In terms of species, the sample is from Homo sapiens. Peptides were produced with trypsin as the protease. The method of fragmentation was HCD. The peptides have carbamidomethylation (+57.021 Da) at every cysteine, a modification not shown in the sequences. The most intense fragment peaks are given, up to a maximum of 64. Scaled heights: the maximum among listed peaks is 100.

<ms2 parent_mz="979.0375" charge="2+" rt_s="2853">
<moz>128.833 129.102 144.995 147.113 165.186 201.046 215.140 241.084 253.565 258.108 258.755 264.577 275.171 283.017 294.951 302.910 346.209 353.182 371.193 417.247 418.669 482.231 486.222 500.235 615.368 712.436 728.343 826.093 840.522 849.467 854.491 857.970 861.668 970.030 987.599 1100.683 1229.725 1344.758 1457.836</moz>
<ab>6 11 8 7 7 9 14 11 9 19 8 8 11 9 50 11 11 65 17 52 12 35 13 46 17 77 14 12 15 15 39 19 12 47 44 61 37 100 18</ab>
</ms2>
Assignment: ELQELN[+0.9840]ELFKPVVAAQK, 0.99
Modified residues: deamidation on N6
Theoretical neutral mass: 1956.0568 Da
Precursor error: +1.9 ppm
From protein: Zinc finger CCCH domain-containing protein 15 (ZC3H15, Q8WU90)
Position in protein: 77-93
Organism: Homo sapiens
Neutral mass: 1956.060 Da
Fragment annotation: y_1-H2O 129.10, y_1 147.11, a_2 215.14, internal QE 258.11, y_2 275.17, y_3 346.21, b_3-H2O 353.18, b_3 371.19, y_4 417.25, internal QELN[+0.9840] 486.22, b_4 500.24, y_11²⁺ 615.37, y_7 712.44, b_6 728.34, y_15-NH3²⁺ 849.47, y_15²⁺ 857.97, p-H2O²⁺ 970.03, y_9 987.60, y_10 1100.68, y_11 1229.73, y_12 1344.76, y_13 1457.84